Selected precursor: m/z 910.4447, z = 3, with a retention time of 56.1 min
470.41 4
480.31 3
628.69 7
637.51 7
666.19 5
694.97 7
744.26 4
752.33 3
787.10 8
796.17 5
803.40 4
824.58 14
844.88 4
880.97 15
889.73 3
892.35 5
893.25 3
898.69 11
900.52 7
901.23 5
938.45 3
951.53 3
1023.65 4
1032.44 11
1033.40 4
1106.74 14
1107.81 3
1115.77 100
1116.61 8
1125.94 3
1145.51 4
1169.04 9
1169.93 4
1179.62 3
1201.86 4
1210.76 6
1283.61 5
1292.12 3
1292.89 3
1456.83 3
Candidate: EELKPSGLDGISDDQINDHWGLYK
Match confidence: 0.99
Could also be: n/a
Precursor mass error: +5.2 ppm
Intensity explained: 70%
Bonds covered: 14 of 23
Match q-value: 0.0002
Order taken from the database: P5-L8, G10-I11, N17-D18, H19-W20, G21-L22, Y23-K24
Assignments:
470.41 4 ?
480.31 3 y4
628.69 7 ?
637.51 7 y10++
666.19 5 ?
694.97 7 y11++
744.26 4 ?
752.33 3 y12++
787.10 8 y13-H2O++ or y21+++
796.17 5 y13++
803.40 4 y6
824.58 14 y22+++
844.88 4 ?
880.97 15 y15++
889.73 3 ?
892.35 5 ?
893.25 3 ?
898.69 11 ?
900.52 7 y7-H2O
901.23 5 ?
938.45 3 y16++
951.53 3 b9-H2O
1023.65 4 ?
1032.44 11 y8
1033.40 4 y8 isotope
1106.74 14 y20-H2O++
1107.81 3 ?
1115.77 100 y20++
1116.61 8 ?
1125.94 3 ?
1145.51 4 y9
1169.04 9 ?
1169.93 4 ?
1179.62 3 y21++
1201.86 4 ?
1210.76 6 b22++
1283.61 5 ?
1292.12 3 ?
1292.89 3 ?
1456.83 3 b14

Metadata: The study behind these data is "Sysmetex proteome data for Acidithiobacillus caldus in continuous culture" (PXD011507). Organism of origin: Acidithiobacillus caldus. Experimental condition: strain: DSM 8584; genome: GCF_000175575.2; setting: axenic continuous culture, 38 °C; medium: Mackintosh basal salt medium with 5 mM potassium tetrathionate, pH 2.0. Enzyme used for proteolysis: trypsin. Which instrument and fragmentation? LTQ Orbitrap Elite and CID. Fragment masses are of low resolution, good to about 0.5 m/z.